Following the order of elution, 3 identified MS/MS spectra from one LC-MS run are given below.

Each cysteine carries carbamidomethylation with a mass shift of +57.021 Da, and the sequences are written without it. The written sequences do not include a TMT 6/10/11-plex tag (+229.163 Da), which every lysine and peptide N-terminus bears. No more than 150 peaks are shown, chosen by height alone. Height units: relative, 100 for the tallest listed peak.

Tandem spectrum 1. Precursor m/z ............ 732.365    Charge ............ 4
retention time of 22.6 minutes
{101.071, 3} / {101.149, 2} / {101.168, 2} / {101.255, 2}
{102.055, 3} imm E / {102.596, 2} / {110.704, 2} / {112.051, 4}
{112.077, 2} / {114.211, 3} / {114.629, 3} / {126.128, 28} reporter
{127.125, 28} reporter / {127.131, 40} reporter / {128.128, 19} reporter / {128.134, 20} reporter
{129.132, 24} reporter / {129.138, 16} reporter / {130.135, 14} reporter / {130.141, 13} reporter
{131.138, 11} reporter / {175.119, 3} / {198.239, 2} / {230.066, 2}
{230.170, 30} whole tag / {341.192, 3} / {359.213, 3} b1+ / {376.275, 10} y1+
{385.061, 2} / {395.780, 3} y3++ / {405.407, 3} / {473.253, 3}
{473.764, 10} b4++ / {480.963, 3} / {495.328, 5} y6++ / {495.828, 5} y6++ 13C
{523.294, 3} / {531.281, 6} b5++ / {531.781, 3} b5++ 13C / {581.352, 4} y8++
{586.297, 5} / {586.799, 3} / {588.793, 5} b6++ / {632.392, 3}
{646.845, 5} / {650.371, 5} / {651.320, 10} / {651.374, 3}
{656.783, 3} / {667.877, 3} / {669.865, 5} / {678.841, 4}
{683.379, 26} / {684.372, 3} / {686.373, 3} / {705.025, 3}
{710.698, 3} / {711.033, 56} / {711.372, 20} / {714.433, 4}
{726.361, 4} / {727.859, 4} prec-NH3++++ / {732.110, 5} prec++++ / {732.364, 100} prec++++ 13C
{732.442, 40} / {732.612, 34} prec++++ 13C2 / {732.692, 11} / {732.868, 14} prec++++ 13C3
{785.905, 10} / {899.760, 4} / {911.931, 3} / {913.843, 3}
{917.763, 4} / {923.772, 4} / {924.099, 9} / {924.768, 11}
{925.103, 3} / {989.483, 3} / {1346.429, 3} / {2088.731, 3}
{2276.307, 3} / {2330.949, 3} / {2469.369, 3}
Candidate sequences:
1) EKDDDDEDGDGDGDGAAGKK selected as M+1 - 0.90
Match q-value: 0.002

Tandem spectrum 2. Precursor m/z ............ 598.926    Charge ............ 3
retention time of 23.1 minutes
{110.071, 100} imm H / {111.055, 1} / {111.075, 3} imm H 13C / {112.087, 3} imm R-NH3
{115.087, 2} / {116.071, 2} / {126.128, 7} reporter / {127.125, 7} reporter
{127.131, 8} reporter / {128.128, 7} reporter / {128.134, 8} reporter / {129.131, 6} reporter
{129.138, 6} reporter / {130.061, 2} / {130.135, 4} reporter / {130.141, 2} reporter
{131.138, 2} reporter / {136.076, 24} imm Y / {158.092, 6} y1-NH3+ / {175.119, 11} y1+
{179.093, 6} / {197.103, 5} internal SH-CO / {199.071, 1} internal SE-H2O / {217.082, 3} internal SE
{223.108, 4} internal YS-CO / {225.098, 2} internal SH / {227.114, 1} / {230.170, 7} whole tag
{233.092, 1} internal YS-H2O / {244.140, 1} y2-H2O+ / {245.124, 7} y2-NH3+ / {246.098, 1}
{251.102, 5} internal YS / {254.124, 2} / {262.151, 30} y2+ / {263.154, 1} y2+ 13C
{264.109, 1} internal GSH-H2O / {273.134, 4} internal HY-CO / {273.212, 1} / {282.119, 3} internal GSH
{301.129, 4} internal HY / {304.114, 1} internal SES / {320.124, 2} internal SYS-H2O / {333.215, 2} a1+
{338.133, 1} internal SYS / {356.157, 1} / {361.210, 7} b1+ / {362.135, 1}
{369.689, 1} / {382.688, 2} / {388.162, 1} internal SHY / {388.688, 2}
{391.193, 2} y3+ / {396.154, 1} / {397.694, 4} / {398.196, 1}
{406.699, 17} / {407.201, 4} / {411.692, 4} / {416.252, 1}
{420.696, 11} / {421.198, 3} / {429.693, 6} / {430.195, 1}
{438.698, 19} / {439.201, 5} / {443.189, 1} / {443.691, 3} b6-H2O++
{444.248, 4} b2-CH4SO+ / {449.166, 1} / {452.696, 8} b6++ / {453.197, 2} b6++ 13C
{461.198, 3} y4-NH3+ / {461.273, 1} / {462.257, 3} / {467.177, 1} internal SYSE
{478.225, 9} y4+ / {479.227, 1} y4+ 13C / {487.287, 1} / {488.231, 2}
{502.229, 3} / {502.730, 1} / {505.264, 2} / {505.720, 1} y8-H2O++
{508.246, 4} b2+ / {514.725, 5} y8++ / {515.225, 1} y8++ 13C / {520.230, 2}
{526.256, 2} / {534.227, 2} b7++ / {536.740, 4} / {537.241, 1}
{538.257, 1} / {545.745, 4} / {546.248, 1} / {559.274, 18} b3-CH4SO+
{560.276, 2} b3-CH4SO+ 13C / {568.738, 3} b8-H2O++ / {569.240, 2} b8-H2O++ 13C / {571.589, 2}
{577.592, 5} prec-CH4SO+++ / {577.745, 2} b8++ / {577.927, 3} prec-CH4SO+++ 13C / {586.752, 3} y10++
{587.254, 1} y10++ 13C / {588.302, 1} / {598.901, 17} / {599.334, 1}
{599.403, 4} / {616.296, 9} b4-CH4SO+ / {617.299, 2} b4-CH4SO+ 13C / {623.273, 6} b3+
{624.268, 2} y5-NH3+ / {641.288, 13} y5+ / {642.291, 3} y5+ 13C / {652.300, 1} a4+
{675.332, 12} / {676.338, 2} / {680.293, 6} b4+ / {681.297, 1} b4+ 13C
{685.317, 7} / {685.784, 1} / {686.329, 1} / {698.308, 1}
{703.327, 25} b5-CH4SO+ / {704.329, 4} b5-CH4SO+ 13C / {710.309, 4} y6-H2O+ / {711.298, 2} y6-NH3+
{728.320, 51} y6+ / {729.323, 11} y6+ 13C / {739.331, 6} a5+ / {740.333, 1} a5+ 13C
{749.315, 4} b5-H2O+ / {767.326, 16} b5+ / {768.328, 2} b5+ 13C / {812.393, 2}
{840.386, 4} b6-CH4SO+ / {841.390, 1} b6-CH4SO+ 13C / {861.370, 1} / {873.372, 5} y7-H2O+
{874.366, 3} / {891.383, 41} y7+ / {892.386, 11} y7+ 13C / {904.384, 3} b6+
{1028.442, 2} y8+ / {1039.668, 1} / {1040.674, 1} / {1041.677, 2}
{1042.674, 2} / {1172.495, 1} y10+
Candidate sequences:
1) MM(+15.99)N(+0.98)GSHYSYSESR - 0.95
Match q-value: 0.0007

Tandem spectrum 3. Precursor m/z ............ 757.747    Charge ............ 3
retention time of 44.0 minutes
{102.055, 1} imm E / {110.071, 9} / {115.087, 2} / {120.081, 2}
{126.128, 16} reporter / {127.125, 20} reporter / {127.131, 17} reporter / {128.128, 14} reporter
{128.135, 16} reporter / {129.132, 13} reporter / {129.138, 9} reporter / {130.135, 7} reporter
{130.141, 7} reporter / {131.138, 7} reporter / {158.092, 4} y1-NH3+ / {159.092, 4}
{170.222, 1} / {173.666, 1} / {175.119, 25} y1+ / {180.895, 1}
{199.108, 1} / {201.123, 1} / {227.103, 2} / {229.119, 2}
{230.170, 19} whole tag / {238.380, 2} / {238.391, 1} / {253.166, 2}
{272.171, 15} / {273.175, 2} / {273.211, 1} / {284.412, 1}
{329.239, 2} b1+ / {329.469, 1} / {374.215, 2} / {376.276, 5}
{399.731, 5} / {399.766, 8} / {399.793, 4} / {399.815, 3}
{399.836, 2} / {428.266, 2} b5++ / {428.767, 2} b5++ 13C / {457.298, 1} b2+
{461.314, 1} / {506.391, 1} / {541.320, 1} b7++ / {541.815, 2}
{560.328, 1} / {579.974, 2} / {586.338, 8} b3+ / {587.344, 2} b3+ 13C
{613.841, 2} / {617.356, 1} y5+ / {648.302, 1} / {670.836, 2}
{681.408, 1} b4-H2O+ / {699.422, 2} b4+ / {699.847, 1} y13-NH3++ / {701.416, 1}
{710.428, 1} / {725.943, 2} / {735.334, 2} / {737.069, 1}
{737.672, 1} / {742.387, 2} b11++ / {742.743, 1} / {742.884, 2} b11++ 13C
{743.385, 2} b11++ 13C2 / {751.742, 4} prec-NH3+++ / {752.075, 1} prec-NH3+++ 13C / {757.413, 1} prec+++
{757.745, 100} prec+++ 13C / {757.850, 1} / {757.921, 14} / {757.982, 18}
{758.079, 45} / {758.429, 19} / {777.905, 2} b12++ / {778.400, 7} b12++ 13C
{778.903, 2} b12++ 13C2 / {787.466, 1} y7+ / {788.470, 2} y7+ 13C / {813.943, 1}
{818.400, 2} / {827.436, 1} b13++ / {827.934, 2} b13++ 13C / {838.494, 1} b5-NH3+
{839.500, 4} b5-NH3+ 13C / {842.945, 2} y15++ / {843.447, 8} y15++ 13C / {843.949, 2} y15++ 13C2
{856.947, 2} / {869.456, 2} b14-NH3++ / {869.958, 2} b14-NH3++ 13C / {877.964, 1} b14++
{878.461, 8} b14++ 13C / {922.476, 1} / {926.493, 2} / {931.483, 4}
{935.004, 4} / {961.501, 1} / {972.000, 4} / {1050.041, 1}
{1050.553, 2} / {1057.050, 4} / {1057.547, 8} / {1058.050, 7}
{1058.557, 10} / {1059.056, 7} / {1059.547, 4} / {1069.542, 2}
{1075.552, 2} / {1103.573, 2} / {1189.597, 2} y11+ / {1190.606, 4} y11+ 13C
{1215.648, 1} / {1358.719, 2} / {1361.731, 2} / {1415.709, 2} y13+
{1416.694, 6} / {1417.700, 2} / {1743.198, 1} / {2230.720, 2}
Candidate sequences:
1) VQELRPESGEEAVTLVER selected as M+1 - 0.99
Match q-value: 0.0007

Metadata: The sample under study is from Rattus norvegicus. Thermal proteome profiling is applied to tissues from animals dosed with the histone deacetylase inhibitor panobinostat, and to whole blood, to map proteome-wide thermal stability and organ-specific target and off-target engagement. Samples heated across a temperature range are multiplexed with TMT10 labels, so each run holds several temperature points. Digestion enzyme: trypsin. The instrument was Q Exactive, and the fragmentation method was HCD.